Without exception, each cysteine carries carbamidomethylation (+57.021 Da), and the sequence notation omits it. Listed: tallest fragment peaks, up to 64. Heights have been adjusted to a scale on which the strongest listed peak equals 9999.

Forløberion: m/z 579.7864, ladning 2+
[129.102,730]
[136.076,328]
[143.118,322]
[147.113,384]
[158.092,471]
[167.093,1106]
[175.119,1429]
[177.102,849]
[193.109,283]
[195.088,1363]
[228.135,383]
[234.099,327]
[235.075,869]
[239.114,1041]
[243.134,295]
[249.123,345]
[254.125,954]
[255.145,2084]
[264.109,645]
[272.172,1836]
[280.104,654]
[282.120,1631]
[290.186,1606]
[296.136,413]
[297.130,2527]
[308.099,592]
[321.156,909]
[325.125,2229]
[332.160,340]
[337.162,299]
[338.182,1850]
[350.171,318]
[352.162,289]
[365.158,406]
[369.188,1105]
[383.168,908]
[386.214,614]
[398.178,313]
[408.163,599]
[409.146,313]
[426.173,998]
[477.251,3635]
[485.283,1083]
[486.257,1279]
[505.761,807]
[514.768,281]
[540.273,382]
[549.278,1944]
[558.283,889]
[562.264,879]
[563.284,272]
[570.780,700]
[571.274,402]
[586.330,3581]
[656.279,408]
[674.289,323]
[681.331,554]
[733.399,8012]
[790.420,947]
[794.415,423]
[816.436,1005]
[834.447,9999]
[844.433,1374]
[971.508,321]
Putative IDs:
  (carb)-SGHTFTVNPR 0.99
Mods: carbamylation on the N-terminus | Matched intensity: 68% | From protein: Phostensin (PPP1R18, Q6NYC8) | Protein positions: 468-477 | Order taken from the database: none
Labelled peaks: 834.447 -> y7, 733.399 -> y6, 477.251 -> y8-H2O^2+, 586.330 -> y5, 297.130 -> a3, 325.125 -> b3, 255.145 -> y2-NH3, 272.172 -> y2, 175.119 -> y1, 195.088 -> internal GH, 486.257 -> y8^2+, 167.093 -> internal GH-CO, 369.188 -> y3-NH3, 485.283 -> y4, 239.114 -> internal HT, 816.436 -> y7-H2O, 426.173 -> b4, 505.761 -> y9-H2O^2+, 570.780 -> p-H2O^2+, 386.214 -> y3, 408.163 -> b4-H2O, 158.092 -> y1-NH3, 296.136 -> internal GHT, 656.279 -> b6-H2O, 571.274 -> p-NH3^2+, 249.123 -> internal TF, 332.160 -> internal TFT-H2O, 674.289 -> b6, 971.508 -> y8, 350.171 -> internal TFT, 398.178 -> a4, 514.768 -> y9^2+

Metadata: Organism: Homo sapiens. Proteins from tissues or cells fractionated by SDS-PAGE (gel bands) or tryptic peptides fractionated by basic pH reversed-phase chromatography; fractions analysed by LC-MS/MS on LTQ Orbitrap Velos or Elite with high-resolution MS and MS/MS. The sample: clinical group: histologically normal; time: adult; material: CD4+ T cells; extract: basic reversed-phase peptide fractionation; method: basic reversed-phase fractionation, LTQ Orbitrap Elite; fraction: 15. Digestion enzyme: trypsin. Method used for fragmentation: HCD.